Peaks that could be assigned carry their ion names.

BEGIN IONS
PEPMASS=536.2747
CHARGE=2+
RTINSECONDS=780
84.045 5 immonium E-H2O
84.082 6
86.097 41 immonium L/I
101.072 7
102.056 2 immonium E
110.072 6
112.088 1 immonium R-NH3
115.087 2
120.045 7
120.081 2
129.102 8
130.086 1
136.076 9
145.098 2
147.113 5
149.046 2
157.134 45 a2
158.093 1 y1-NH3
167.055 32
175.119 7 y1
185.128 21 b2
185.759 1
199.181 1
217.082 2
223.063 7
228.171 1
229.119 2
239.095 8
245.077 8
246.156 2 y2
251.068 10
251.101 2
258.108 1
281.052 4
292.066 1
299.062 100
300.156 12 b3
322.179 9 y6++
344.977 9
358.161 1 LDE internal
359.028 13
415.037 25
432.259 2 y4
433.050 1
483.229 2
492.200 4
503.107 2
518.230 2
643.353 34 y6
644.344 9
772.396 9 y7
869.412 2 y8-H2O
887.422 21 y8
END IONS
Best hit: ALDEPNSVAR
ID confidence: firm
Lower-ranked matches: nothing close
Modifications: none
Mass error: -0.7 ppm
Explained intensity: 41%
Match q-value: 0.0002
Species: Myxococcus xanthus

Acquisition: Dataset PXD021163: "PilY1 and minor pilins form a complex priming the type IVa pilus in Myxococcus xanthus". The biological source of the sample is Myxococcus xanthus DK 1622. Sample conditions: strain: DK1622 derivative. Digestion: trypsin. The measurements were made on Q Exactive.